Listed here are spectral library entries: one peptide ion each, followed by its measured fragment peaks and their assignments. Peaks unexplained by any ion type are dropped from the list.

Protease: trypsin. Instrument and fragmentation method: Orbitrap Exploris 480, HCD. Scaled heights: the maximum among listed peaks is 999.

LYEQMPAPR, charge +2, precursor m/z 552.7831
101.072 73 Imm-Q
102.056 57 Imm-E
104.054 91 Imm-M
136.077 559 Imm-Y
175.120 99 y1
220.637 43 y4²⁺
240.100 69 int(EQ-H2O)
249.162 666 a2
255.148 60 y2-NH3
258.110 91 int(EQ)
272.173 72 y2
277.156 230 b2
343.212 44 y3
406.200 84 b3
421.173 78 int(YEQ)
440.265 907 y4
543.777 94 precursor-H2O²⁺
571.304 342 y5
682.331 69 y6-NH3
699.366 491 y6
810.397 90 y7-H2O
828.408 999 y7
991.472 270 y8
Assignment confidence: 0.99